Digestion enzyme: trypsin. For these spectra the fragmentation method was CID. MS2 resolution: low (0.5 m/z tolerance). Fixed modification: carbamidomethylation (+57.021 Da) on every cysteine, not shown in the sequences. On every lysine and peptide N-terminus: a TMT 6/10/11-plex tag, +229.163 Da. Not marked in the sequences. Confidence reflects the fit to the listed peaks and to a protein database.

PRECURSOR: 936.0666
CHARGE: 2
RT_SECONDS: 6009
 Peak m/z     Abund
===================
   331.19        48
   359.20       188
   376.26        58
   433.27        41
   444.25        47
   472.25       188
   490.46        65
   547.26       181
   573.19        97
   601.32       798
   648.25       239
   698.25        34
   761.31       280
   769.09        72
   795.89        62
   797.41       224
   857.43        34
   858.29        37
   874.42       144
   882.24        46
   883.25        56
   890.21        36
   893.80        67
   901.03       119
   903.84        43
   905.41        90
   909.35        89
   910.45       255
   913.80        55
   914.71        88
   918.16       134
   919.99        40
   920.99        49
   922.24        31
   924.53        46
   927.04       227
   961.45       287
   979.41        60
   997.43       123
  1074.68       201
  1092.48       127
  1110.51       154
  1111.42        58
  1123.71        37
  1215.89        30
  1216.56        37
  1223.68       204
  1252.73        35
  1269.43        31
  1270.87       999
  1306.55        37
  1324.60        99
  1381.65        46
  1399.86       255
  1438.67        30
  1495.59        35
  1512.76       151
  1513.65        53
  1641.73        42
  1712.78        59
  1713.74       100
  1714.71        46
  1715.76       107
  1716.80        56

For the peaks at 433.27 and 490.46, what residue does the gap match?
Gap 57.19: glycine (G), residue mass 57.02.

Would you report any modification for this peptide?
No, nothing to report.

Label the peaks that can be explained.
1270.87 → y11
601.32 → b3
961.45 → y8
761.31 → y6
910.45 → b6
1399.86 → y12
648.25 → y5
927.04 → parent-H2O^2+
797.41 → b5
1223.68 → b9
1074.68 → y9
472.25 → b2
359.20 → b1
547.26 → y4
1110.51 → b8
1512.76 → y13
874.42 → y7
1092.48 → b8-H2O
997.43 → b7
1324.60 → b10
573.19 → a3
490.46 → y3
979.41 → b7-H2O
1111.42 → b8 M+1
376.26 → y1
1513.65 → y13 M+1
331.19 → a1
444.25 → a2
433.27 → y2
1252.73 → y11-H2O
857.43 → y7-NH3
698.25 → b4
1438.67 → b12

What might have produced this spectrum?
- EIEPVLSILTGGGK, 99%

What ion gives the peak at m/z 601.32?
That peak, m/z 601.32, is b3: the first 3 residues (EIE), charge 1+.

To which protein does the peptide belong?
Nitric oxide synthase 1 (Nos1, Q9Z0J4), residues 203 to 216.

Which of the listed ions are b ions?
b1, b2, b3, b4, b5, b6, b7, b8, b9, b10 and b12.